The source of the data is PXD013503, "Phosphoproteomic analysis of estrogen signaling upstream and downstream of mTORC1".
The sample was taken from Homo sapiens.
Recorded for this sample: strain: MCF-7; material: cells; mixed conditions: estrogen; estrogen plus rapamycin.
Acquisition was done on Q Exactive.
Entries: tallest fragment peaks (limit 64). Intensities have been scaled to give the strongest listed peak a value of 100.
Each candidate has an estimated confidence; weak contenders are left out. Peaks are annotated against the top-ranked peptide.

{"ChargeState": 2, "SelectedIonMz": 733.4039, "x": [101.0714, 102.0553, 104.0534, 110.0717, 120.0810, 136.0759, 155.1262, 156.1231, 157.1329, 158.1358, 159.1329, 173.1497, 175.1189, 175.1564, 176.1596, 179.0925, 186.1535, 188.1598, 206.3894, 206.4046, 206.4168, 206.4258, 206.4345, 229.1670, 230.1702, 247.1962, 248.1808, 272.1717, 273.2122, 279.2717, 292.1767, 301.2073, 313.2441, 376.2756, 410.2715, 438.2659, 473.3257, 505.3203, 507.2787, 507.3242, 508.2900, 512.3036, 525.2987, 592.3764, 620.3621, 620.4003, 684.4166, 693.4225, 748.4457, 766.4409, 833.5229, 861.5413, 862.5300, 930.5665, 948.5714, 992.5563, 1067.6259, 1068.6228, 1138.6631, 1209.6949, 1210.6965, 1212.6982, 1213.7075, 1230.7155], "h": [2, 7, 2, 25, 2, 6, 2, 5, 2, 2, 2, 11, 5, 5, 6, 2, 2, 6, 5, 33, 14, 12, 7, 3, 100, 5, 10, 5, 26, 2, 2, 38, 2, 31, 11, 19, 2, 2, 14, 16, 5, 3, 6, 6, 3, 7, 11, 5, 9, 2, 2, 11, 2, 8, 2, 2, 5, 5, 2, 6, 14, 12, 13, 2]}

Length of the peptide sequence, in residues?
Length: 8 residues.

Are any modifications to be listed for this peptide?
Yes, the following: a TMT 6/10/11-plex tag on the N-terminus, phosphorylation on S3 and a TMT 6/10/11-plex tag on K8.

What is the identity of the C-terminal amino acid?
Lysine [K].

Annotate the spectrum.
376.2756 -> y1 +K[+229.1629]; 620.4003 -> y3 +IM; 861.5413 -> y5 +IQ; 301.2073 -> b1 +[+229.1629]-A; 438.2659 -> b2 +H; 930.5665 -> y6-H3PO4; 1067.6259 -> y7-H3PO4; 992.5563 -> b7-H3PO4; 273.2122 -> a1; 410.2715 -> a2; 684.4166 -> parent-H3PO4²⁺; 101.0714 -> imm. Q; 104.0534 -> imm. M; 110.0717 -> imm. H; 230.1702 -> cleaved tag; 862.5300 -> y5 isotope; 1068.6228 -> y7-H3PO4 isotope

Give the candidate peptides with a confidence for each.
[+229.1629]-AHS[+79.9663]IQIMK[+229.1629] - very strong

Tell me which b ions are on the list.
b1 and b2.

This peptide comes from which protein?
Large ribosomal subunit protein eL20 (RPL18A, Q02543), residues 121 to 128.

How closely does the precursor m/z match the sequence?
The m/z calculates to 733.4038, so the error is +0.2 ppm.

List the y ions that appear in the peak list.
y1, y3 and y5.